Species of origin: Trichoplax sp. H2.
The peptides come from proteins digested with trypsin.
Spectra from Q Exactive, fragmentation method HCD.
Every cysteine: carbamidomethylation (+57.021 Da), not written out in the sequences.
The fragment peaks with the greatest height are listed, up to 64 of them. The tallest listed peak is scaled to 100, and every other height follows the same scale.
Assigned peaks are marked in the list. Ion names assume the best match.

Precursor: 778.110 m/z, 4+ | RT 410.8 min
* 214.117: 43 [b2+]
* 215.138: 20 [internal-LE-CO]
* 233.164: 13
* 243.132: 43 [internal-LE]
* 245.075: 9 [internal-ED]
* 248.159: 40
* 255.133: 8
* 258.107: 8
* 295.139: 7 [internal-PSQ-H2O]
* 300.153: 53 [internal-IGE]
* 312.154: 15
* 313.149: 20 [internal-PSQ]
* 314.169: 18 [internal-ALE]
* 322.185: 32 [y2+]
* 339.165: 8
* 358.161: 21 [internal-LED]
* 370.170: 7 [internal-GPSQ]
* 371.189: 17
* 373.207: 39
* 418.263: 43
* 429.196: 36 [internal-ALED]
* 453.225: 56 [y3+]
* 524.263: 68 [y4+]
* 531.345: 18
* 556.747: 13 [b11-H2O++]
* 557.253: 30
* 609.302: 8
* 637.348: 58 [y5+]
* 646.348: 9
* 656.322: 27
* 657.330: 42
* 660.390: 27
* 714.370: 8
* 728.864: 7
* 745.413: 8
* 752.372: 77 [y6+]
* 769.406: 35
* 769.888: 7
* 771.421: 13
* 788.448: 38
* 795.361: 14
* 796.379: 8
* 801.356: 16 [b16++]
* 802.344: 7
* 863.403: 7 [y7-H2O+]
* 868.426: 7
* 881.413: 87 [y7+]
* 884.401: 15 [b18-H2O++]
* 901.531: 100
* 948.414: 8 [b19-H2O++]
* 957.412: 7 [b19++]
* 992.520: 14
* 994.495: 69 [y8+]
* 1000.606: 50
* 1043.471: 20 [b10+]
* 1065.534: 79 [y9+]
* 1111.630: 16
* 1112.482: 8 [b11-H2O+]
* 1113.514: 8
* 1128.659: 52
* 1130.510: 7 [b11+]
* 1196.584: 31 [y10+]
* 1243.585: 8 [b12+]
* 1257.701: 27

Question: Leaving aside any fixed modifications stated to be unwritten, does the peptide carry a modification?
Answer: No.

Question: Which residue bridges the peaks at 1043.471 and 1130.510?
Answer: A residue mass of 87.032, that of serine (S), matches the observed gap of 87.039.

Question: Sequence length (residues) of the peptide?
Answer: Residues: 29.

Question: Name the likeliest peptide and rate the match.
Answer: VNFCGSHAGISIGEDGPSQMALEDLAMFR (confident, 99%)